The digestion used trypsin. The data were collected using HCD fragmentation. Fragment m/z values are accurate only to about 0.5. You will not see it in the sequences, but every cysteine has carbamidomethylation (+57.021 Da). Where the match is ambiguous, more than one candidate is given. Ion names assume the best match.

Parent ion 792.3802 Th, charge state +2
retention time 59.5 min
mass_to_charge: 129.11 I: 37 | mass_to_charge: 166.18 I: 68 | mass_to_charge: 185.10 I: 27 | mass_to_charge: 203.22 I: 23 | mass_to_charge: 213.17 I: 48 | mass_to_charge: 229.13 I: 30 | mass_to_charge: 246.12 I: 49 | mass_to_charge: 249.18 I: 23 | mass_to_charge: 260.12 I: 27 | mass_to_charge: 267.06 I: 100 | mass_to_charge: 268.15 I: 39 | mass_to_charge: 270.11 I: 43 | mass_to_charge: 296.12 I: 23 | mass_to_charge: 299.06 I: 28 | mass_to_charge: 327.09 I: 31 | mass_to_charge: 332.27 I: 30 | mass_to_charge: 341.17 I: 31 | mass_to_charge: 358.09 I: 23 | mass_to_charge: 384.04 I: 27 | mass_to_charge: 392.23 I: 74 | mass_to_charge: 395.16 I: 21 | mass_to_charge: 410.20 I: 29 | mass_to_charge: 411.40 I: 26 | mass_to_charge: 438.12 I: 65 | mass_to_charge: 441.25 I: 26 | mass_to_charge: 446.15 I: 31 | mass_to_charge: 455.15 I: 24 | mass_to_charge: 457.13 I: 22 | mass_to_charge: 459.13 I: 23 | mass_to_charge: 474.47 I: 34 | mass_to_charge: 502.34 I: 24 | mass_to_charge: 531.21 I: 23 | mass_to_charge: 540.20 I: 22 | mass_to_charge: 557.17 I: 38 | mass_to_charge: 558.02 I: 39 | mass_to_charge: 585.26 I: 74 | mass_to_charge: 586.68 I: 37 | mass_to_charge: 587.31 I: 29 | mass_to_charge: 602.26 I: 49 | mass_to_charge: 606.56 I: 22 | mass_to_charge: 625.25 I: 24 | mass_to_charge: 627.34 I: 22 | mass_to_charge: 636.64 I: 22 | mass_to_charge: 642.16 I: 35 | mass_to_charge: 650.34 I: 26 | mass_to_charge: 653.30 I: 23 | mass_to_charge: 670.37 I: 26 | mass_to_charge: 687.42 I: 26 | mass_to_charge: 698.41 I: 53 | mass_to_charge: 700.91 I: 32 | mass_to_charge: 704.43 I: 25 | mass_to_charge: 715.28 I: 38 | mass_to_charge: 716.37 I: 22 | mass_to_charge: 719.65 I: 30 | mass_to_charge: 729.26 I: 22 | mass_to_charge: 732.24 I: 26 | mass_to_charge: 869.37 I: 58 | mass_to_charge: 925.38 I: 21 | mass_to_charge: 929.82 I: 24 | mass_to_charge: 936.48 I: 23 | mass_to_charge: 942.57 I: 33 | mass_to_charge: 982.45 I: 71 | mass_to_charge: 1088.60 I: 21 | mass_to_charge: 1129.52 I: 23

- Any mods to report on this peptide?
  No, there is none to report.

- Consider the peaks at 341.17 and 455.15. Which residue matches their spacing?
  The gap amounts to 113.98; the matching residue is asparagine (N) at residue mass 114.04.

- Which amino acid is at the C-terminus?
  It is phenylalanine (F).

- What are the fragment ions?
  y2 (267.06); b6-NH3 (585.26); y9 (982.45); y1 (166.18); b5-NH3 (438.12); y8 (869.37); b6 (602.26); b7 (715.28); b2 (129.11); y6 (642.16); b9 (942.57); b4 (341.17); b5 (455.15); y10 (1129.52); y2-H2O (249.18); b7 isotope (716.37); b9-NH3 (925.38)

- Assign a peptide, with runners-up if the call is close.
  AGPDNFLKVCGGTTF
Confidence: 0.99

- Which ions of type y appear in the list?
  y1, y2, y6, y8, y9 and y10.

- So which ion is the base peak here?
  m/z 267.06 is y2: the last 2 residues (TF), charge 1+.

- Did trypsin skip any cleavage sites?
  1, C-terminal to K8.

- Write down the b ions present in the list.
  b2, b4, b5, b6, b7 and b9.